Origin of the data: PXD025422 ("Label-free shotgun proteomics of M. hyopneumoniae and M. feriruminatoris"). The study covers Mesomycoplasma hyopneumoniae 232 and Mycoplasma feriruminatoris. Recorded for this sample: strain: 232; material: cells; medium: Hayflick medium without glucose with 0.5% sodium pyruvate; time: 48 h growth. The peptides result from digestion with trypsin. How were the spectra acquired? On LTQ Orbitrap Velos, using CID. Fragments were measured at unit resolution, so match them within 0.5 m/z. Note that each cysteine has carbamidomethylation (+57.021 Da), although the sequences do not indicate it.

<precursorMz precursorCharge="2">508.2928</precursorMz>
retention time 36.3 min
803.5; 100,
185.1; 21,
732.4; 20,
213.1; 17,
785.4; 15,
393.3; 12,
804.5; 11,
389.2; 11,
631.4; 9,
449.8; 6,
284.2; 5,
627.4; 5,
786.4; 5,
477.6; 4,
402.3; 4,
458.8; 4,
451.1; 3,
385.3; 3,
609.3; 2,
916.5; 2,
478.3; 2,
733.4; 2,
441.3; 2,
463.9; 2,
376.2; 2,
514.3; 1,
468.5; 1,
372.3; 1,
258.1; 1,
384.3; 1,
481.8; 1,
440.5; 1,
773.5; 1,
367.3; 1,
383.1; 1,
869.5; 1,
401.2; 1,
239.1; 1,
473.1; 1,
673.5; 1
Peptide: VIATELNQK (very high)
Formula: C44H78N12O15
Calculated monoisotopic mass: 1014.5710 Da
Mass error: +0.1 ppm
Organism: Mesomycoplasma hyopneumoniae
Neutral mass: 1014.571 Da
Residues the ladder does not order: N7-Q8
Ion assignments:
803.5; 100 (y7),
185.1; 21 (a2),
732.4; 20 (y6),
213.1; 17 (b2),
785.4; 15 (y7-H2O),
393.3; 12 (y7-H2O 2+),
804.5; 11 (y7 M+1),
389.2; 11 (y3),
631.4; 9 (y5),
449.8; 6 (y8-H2O 2+),
284.2; 5 (b3),
627.4; 5 (b6),
786.4; 5 (?),
477.6; 4 (?),
402.3; 4 (y7 2+),
458.8; 4 (y8 2+),
451.1; 3 (?),
385.3; 3 (b4),
609.3; 2 (b6-H2O),
916.5; 2 (y8),
478.3; 2 (?),
733.4; 2 (y6 M+1),
441.3; 2 (?),
463.9; 2 (?),
376.2; 2 (?),
514.3; 1 (b5),
468.5; 1 (?),
372.3; 1 (?),
258.1; 1 (?),
384.3; 1 (?),
481.8; 1 (?),
440.5; 1 (?),
773.5; 1 (?),
367.3; 1 (?),
383.1; 1 (?),
869.5; 1 (b8),
401.2; 1 (?),
239.1; 1 (?),
473.1; 1 (?),
673.5; 1 (?)